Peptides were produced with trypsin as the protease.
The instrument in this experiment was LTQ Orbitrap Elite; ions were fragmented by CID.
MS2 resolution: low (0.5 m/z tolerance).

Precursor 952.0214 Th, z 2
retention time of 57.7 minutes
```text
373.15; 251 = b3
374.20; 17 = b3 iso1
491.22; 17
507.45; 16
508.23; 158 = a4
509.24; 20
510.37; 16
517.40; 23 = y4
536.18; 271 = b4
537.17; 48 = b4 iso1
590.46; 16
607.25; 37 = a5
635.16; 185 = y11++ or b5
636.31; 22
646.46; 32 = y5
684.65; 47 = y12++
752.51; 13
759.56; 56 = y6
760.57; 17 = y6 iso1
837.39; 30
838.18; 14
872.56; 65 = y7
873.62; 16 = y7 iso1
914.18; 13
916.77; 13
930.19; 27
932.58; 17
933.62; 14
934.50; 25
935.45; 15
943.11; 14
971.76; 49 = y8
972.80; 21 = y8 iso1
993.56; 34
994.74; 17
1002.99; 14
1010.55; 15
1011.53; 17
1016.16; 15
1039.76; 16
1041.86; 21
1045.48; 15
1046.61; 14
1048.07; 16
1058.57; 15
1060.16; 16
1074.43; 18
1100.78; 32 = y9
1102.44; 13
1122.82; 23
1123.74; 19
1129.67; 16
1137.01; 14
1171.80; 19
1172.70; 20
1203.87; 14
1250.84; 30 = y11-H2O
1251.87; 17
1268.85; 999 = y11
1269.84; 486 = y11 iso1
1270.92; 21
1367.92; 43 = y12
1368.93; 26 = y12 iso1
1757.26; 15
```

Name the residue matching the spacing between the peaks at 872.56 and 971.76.
Delta = 99.20; match: valine (V) (residue mass 99.07).

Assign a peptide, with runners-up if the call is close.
{"(pyro)-QFNYVPAEVLIEKIEK": 0.99}

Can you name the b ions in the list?
b3 and b4.

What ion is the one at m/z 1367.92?
Assignment for m/z 1367.92: y12, i.e. the last 12 residues (VPAEVLIEKIEK), charge 1+.

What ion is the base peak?
m/z: 1268.85 | Ion: y11 | Description: the last 11 residues (PAEVLIEKIEK), charge 1+